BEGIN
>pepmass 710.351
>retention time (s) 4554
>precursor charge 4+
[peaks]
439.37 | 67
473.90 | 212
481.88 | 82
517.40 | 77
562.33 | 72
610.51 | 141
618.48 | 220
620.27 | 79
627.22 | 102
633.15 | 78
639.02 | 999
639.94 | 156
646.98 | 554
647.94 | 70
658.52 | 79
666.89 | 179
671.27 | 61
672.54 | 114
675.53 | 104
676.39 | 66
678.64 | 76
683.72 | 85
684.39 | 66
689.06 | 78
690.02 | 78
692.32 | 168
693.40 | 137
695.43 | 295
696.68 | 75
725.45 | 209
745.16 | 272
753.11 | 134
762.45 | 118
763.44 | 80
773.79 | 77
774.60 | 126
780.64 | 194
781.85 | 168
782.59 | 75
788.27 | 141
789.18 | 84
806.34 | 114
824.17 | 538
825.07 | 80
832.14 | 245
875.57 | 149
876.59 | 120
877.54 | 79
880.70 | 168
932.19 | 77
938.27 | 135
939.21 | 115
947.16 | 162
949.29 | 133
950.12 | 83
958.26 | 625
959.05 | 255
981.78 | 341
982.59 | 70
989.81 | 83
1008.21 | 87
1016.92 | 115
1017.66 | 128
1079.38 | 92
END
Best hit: M[Oxidation]DDLESVASDLSAVLGSVSPIKDMQSK (0.99)
Modifications: oxidation on M1
Elemental formula: C118H200N30O46S2
Theoretical neutral mass: 2837.3674 Da
Matched intensity: 42%
Cleavages seen: 12 of 26
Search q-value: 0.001
Precursor neutral mass: 2837.375 Da
Residues the ladder does not order: M1-E5, S6-V7, S9-D10, S17-V18, P20-K27
Fragment assignments:
mz,ion
517.40,y9++
610.51,y11++
639.02,y12++
695.43,y13++
745.16,y14++
780.64,y15++
824.17,y16++
880.70,y17++
981.78,y19++
1016.92,y20++
620.27,b5+
806.34,b7+
1079.38,b10+
725.45,b14++
947.16,b19++
788.27,b7-H2O+
666.89,b13-H2O++
938.27,y18++ or b19-H2O++
789.18,b7-H2O+ isotope

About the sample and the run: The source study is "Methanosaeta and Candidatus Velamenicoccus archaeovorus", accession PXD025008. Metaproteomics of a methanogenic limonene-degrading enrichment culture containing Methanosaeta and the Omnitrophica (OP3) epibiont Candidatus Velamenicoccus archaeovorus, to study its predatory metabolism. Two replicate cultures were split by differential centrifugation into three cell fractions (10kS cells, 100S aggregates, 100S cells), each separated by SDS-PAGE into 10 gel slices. Cleavage enzyme: trypsin. Acquisition details: instrument LTQ Orbitrap Velos, fragmentation CID. Low-resolution MS/MS; allow 0.5 m/z on fragment masses.